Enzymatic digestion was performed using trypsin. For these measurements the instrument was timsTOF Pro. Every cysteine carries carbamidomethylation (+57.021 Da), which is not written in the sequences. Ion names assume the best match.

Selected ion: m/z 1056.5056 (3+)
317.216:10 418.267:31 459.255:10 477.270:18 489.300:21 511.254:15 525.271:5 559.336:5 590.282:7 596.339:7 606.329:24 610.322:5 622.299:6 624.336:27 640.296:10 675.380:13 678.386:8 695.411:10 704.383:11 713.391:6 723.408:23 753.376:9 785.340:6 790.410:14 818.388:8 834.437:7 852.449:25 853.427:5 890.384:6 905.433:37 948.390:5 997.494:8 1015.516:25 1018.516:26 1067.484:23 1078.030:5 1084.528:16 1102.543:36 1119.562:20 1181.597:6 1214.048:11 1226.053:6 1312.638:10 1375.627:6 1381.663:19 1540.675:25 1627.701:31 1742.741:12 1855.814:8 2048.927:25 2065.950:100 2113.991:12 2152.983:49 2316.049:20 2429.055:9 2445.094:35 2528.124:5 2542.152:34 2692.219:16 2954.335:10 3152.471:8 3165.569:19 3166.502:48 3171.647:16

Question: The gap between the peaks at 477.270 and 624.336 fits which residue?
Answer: Gap 147.066: phenylalanine (F), residue mass 147.068.

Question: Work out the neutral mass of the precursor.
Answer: 3166.495 Da. Working: subtract the proton mass 1.00728 from the m/z, then multiply by 3.

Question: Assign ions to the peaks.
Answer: 317.216 (y3+), 418.267 (y4+), 459.255 (b4-H2O+), 477.270 (b4+), 489.300 (y5+), 511.254 (internal VYTF), 596.339 (a5+), 606.329 (b5-H2O+), 624.336 (b5+), 675.380 (y6+), 695.411 (a6+), 723.408 (b6+), 790.410 (y7+), 834.437 (b7-H2O+), 852.449 (b7+), 905.433 (y8+), 997.494 (b8-H2O+), 1015.516 (b8+), 1018.516 (y9+), 1084.528 (b9-H2O+), 1102.543 (b9+), 1119.562 (y10+), 1214.048 (y21-H2O++), 1540.675 (y13+), 1627.701 (y14+), 1742.741 (y15+), 1855.814 (y16+), 2048.927 (b17+), 2065.950 (y18+), 2152.983 (y19+), 2316.049 (y20+), 2445.094 (y21+)

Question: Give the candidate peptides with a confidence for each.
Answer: IVYTFVEYSPLLDSCNM[Oxidation]TIDDWATIGK
Confidence: near certain, 99%